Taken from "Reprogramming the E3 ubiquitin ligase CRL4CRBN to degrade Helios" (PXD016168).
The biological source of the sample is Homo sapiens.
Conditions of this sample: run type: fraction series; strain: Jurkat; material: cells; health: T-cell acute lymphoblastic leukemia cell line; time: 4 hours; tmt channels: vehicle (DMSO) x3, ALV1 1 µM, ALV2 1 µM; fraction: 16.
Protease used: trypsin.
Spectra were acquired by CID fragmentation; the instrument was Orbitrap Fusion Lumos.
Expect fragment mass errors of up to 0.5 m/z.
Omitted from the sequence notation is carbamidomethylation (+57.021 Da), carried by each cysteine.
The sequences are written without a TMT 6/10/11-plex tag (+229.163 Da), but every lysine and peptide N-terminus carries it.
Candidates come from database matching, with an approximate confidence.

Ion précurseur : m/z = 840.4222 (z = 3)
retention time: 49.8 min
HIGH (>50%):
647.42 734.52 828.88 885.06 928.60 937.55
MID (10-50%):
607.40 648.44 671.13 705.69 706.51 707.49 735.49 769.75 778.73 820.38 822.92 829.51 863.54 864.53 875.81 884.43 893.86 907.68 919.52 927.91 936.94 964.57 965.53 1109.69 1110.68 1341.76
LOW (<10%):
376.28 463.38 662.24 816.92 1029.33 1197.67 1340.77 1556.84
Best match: TYLVNSSDSGSSQTESPSSK
Posterior probability: 99%
Other candidates: n/a
Modifications: only the fixed ones; Elemental formula: C99[13C]8H173N25[15N]2O42; Precursor error: +0.3 ppm; Intensity explained: 63%; Source protein: KATNB1-like protein 1 (KATNBL1, Q9H079); Location: 120-139; Protein's organism: Homo sapiens; Measured neutral mass: 2518.245 Da; Residues whose order the peaks leave open: T1-L3, N5-D8, S9-S11, S12-Q13, P17-S18
Peak annotations: {"y4": 647.42, "y5": 734.52, "b14^2": 828.88, "y5 13C": 735.49, "y4 13C": 648.44, "b4": 706.51, "b15^2": 893.86, "y6": 863.54, "y7": 964.57, "b15-18^2": 884.43, "b11^2": 671.13, "b16^2": 936.94, "b13^2": 778.73, "b12-18^2 or y12^2": 705.69, "y6 13C": 864.53, "y7 13C": 965.53, "b4 13C": 707.49, "b3": 607.40, "b16-18^2": 927.91, "b8": 1109.69, "y16^2 or b6": 907.68, "y11^2 or b11-18^2": 662.24, "b18^2": 1029.33, "y2": 463.38, "y1": 376.28, "b11": 1340.77}